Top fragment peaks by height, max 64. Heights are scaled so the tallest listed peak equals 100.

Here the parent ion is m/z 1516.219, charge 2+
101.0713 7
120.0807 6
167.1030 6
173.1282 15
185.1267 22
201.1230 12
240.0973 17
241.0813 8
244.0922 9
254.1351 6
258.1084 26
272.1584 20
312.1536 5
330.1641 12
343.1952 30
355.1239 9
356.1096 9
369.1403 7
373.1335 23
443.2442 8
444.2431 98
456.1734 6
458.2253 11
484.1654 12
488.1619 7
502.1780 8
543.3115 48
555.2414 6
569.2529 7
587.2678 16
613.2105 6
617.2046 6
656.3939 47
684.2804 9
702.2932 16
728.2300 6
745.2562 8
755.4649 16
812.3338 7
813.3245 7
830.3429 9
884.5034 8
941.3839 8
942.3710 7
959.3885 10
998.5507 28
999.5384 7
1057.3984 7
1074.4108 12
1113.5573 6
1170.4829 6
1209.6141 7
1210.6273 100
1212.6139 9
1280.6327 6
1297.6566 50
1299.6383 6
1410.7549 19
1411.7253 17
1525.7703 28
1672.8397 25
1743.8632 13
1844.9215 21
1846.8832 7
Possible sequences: {"SLEQEDQEDITAFDLSPDNEVLVTASR(+10.01)": "99%"}
Share of listed intensity explained: 86%
Bond coverage: 24 of 26
Protein match: Transducin beta-like protein 3 (TBL3, Q12788)
Position in protein: 60-86
Protein's organism: Homo sapiens
Measured neutral mass: 3030.423 Da
Ions assigned: {"101.0713": "imm Q", "120.0807": "imm F", "173.1282": "a2", "185.1267": "y1", "201.1230": "b2", "240.0973": "int. EQ-H2O", "244.0922": "int. DQ", "258.1084": "int. EQ", "272.1584": "y2", "312.1536": "b3-H2O", "330.1641": "b3", "343.1952": "y3", "355.1239": "int. QED-H2O", "373.1335": "int. QED", "444.2431": "y4", "456.1734": "int. PDNE", "458.2253": "b4", "488.1619": "int. DQED", "502.1780": "int. EQED", "543.3115": "y5", "555.2414": "int. PDNEV", "569.2529": "b5-H2O", "587.2678": "b5", "656.3939": "y6", "684.2804": "b6-H2O", "702.2932": "b6", "755.4649": "y7", "812.3338": "b7-H2O", "813.3245": "b7-NH3", "830.3429": "b7", "884.5034": "y8", "941.3839": "b8-H2O", "942.3710": "b8-NH3", "959.3885": "b8", "998.5507": "y9", "1057.3984": "b9-NH3", "1074.4108": "b9", "1170.4829": "b10-NH3", "1210.6273": "y11", "1280.6327": "y12-NH3", "1297.6566": "y12", "1410.7549": "y13", "1525.7703": "y14", "1672.8397": "y15", "1743.8632": "y16", "1844.9215": "y17"}

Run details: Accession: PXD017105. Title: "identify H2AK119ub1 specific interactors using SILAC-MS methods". The sample originates from Homo sapiens. Recorded for this sample: strain: HEK293T; material: nuclear extract pull-down; extract: mononucleosome pull-down, in-gel digest; bait: H2AK119ub1 mononucleosome and unmodified H2A mononucleosome mixed. Digestion protease: trypsin. How were the spectra acquired? On Q Exactive, using HCD.